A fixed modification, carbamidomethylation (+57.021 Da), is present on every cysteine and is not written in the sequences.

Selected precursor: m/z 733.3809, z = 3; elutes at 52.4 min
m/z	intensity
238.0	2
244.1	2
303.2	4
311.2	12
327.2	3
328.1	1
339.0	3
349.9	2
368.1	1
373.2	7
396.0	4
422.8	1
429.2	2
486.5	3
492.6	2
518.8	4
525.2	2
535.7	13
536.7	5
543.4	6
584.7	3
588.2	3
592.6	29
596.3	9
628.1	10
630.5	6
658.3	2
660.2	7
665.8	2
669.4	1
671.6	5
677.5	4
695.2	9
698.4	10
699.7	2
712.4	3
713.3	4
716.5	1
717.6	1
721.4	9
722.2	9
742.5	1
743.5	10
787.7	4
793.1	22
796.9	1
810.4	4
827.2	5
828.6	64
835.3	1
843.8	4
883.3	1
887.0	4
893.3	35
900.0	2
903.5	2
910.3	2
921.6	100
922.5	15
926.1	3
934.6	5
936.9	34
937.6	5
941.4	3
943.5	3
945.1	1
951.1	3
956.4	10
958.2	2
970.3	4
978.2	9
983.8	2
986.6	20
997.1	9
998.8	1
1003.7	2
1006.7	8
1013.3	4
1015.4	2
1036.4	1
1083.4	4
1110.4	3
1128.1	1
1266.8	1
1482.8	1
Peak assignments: 244.1 [b(3)] | 373.2 [y(3)] | 486.5 [y(4)] | 525.2 [b(6)-H2O] | 535.7 [y(9) 2+] | 592.6 [y(10) 2+] | 596.3 [b(7)-H2O] | 628.1 [y(11) 2+] | 695.2 [b(8)-H2O] | 698.4 [y(6)] | 713.3 [b(8)] | 743.5 [y(13) 2+] | 793.1 [y(14) 2+] | 810.4 [y(7)-NH3] | 828.6 [y(15) 2+] | 893.3 [y(16) 2+] | 921.6 [y(17) 2+] | 978.2 [y(18) 2+] | 1006.7 [y(19) 2+] | 1015.4 [b(11)]
Peptide candidates:
* EGGIGEAVCAAISREPDIVVR (very strong, 99%)
Mods: only the fixed ones; Elemental formula: C92H156N28O32S; Mass error: +2.2 ppm; Matched intensity: 56%; Backbone bonds with an ion: 13 of 20; Taxon: Mus musculus; Neutral mass: 2197.121 Da; Order not shown by the fragments: E1-G2, C9-A10, S13-E15, P16-D17, V19-R21

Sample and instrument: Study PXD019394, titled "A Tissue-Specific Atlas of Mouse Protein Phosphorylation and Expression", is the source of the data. The sample derives from Mus musculus. Experimental condition: run type: fraction series; material: testis; extract: phosphopeptides, SCX-IMAC enrichment; fraction: 10. The peptides come from proteins digested with trypsin. The measurements used LTQ Orbitrap as the mass spectrometer and CID for fragmentation. Expect fragment mass errors of up to 0.5 m/z.